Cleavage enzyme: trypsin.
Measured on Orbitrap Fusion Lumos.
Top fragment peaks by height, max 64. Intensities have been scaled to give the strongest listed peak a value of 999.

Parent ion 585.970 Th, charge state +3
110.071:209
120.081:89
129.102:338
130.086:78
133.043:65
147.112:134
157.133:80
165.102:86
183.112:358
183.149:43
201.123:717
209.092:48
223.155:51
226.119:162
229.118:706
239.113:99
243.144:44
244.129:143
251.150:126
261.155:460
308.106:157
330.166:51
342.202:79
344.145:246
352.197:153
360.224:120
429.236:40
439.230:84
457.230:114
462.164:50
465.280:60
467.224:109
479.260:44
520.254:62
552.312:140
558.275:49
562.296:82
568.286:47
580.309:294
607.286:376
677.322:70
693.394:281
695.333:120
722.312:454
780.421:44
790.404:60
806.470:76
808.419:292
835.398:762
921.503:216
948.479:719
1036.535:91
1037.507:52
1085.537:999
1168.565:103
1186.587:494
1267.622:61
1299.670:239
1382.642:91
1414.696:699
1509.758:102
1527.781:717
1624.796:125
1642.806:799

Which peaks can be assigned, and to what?
ion	m/z
Imm-H	110.071
y(1)-18	129.102
y(1)-17	130.086
Imm-C(cam)	133.043
y(1)	147.112
a(2)	201.123
int HL-28	223.155
b(2)	229.118
int TH	239.113
y(2)-18	243.144
y(2)-17	244.129
int HL	251.150
y(2)	261.155
int DLT	330.166
b(3)	342.202
int DID	344.145
int LTH	352.197
y(3)	360.224
a(4)	429.236
b(4)	457.230
int DSC[+57.0215]V	462.164
int LTHL	465.280
int DLTH	467.224
int HLID	479.260
y(4)	520.254
y(5)	607.286
y(6)	722.312
a(7)	780.421
b(7)-18	790.404
b(7)	808.419
y(7)	835.398
b(8)	921.503
y(8)	948.479
y(9)	1085.537
y(10)-18	1168.565
y(10)	1186.587
y(11)	1299.670
y(12)	1414.696
y(13)-18	1509.758
y(13)	1527.781
y(14)-18	1624.796
y(14)	1642.806

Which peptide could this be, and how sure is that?
LDIDLTHLIDSC[+57.0215]VNK - almost certain

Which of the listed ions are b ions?
b2, b3, b4, b7 and b8.

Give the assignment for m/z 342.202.
m/z 342.202: b(3), the first 3 residues (LDI), charge 1+.

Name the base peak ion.
Peak m/z 1085.537 -> y(9): the last 9 residues (HLIDSCVNK), charge 1+.

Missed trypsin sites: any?
Missed cleavages: none.